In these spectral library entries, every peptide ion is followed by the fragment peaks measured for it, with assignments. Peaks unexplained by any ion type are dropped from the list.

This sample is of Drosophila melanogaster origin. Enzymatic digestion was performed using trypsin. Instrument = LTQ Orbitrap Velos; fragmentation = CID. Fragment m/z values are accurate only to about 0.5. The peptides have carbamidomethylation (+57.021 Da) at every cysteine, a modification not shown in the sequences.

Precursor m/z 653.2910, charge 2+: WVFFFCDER
258.25 ... 16 [a2]
286.26 ... 14 [b2]
304.29 ... 6 [y2]
433.30 ... 9 [b3]
434.33 ... 2 [b3 M+1]
510.87 ... 7 [y7²⁺]
560.41 ... 5 [y8²⁺]
579.30 ... 13 [y4]
580.33 ... 6 [b4]
581.21 ... 3 [b4 M+1]
726.38 ... 36 [y5]
873.43 ... 38 [y6]
874.46 ... 17 [y6 M+1]
1020.48 ... 100 [y7]
1021.45 ... 42 [y7 M+1]
1103.63 ... 10 [a8]
1119.51 ... 4 [y8]
1120.53 ... 2 [y8 M+1]
Assignment confidence: confident, 99%

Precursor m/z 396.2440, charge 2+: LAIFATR
157.10 ... 15 [a2 or y1-H2O]
185.15 ... 30 [b2]
276.24 ... 6 [y2]
298.32 ... 16 [b3]
304.32 ... 51 [y5²⁺]
347.26 ... 24 [y3]
445.39 ... 6 [b4]
494.28 ... 87 [y4]
495.28 ... 9 [y4 M+1]
516.38 ... 3 [b5]
607.38 ... 100 [y5]
608.35 ... 11 [y5 M+1]
678.42 ... 11 [y6]
679.30 ... 1 [y6 M+1]
Assignment confidence: confident, 99%

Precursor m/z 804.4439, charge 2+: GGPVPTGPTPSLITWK
283.31 ... 7 [a4]
311.28 ... 4 [b4]
434.35 ... 3 [y3]
547.34 ... 2 [y4]
566.38 ... 2 [b7]
640.53 ... 10 [y12-H2O²⁺]
649.58 ... 100 [y12²⁺]
764.44 ... 3 [b9]
844.50 ... 7 [y7]
845.55 ... 3 [y7 M+1]
1042.53 ... 15 [y9]
1099.61 ... 16 [y10]
1100.60 ... 7 [y10 M+1]
1156.56 ... 2 [b13-H2O]
1174.63 ... 3 [b13]
1175.66 ... 1 [b13 M+1]
1200.66 ... 4 [y11]
1201.63 ... 2 [y11 M+1]
1279.69 ... 4 [y12-H2O]
1297.67 ... 77 [y12]
1298.68 ... 38 [y12 M+1]
Assignment confidence: confident, 99%

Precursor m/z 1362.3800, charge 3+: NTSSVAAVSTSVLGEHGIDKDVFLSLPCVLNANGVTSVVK
988.62 ... 8 [y10]
1101.70 ... 11 [y11]
1102.75 ... 6 [y11 M+1]
1200.79 ... 5 [y12]
1305.62 ... 9 [b26-H2O²⁺]
1314.89 ... 23 [b26²⁺]
1434.94 ... 16 [y27²⁺]
1439.83 ... 10 [y14-H2O]
1440.68 ... 6 [y14-H2O M+1]
1457.76 ... 100 [y14]
1458.79 ... 64 [y14 M+1]
1491.67 ... 8 [y28²⁺]
1540.77 ... 10 [b16 or y29²⁺]
1570.70 ... 18 [y15]
1571.82 ... 11 [y15 M+1]
1584.63 ... 13 [y30²⁺]
1642.18 ... 9 [b32²⁺]
1657.91 ... 18 [y16]
1658.92 ... 11 [y16 M+1]
1678.67 ... 31 [y32²⁺]
1710.83 ... 11 [b18]
1711.90 ... 7 [b18 M+1]
1728.19 ... 10 [y33²⁺]
1763.66 ... 11 [y34²⁺]
1771.12 ... 5 [y17]
1772.19 ... 5 [y17 M+1]
1799.21 ... 27 [y35²⁺]
1825.94 ... 7 [b19]
1918.22 ... 12 [y18]
1919.32 ... 6 [y18 M+1]
Assignment confidence: confident, 99%